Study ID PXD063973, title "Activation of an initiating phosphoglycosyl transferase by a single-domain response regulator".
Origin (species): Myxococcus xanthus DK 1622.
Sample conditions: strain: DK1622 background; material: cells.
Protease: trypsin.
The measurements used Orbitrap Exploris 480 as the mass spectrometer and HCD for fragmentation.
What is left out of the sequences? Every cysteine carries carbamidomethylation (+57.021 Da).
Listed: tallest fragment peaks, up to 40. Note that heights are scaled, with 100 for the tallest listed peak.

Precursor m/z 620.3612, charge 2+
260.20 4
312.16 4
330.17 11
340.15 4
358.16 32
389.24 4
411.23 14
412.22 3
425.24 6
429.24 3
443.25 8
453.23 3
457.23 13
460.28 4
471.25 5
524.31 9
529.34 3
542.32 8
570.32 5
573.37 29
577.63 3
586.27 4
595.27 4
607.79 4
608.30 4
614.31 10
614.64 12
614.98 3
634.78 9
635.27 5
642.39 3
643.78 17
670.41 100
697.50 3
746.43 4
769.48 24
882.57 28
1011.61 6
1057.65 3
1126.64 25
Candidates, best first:
1. LN(+0.98)ELVPLAELK	0.99
Mods: deamidation on N2
Intensity explained: 69%
Backbone bonds with an ion: 8 of 10
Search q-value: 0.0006
Observed mass: 1238.708 Da
Assignments:
260.20 4 y2
312.16 4 ?
330.17 11 a3
340.15 4 b3-18
358.16 32 b3
389.24 4 y3
411.23 14 int PLAE
412.22 3 ?
425.24 6 ?
429.24 3 ?
443.25 8 y4-17
453.23 3 b4-18
457.23 13 int N(+0.98)ELV
460.28 4 y4
471.25 5 b4
524.31 9 int PLAEL
529.34 3 ?
542.32 8 a5
570.32 5 b5
573.37 29 ?
577.63 3 ?
586.27 4 ?
595.27 4 ?
607.79 4 ?
608.30 4 ?
614.31 10 ?
614.64 12 ?
614.98 3 ?
634.78 9 ?
635.27 5 ?
642.39 3 ?
643.78 17 ?
670.41 100 y6
697.50 3 ?
746.43 4 ?
769.48 24 y7
882.57 28 y8
1011.61 6 y9
1057.65 3 ?
1126.64 25 y10